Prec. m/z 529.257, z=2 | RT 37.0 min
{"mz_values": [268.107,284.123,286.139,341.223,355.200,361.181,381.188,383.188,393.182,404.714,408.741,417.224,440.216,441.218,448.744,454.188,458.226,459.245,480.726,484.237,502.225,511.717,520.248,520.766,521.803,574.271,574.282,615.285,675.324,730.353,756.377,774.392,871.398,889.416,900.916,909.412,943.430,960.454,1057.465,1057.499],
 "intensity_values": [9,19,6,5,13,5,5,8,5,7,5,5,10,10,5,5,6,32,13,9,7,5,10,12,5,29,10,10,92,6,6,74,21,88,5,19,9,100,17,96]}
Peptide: PADVTDFHR
Est. probability: 0.99
Close rivals: none found
Modifications: none
Formula: C46H68N14O15
Monoisotopic mass: 1056.4989 Da
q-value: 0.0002
From protein: FkbM methyltransferase family protein (CCNA_01165, A0A0H3C7G3)
Position in protein: 186-194
Organism: Caulobacter vibrioides
Measured neutral mass: 1056.499 Da
Order taken from the database: F7-R9
Fragment matches: 459.245 = y3, 574.271 = y4, 675.324 = y5, 774.392 = y6, 889.416 = y7, 960.454 = y8, 480.726 = y8++, 284.123 = b3, 383.188 = b4, 484.237 = b5, 756.377 = y6-H2O, 871.398 = y7-H2O, 943.430 = y8-NH3, 520.248 = precursor-H2O++, 1057.499 = precursor, 286.139 = internal ADV

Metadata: Taxon: Caulobacter vibrioides NA1000. Conditions of this sample: strain: NA1000; material: whole cells. The digest was prepared with trypsin. The instrument in this experiment was timsTOF Pro.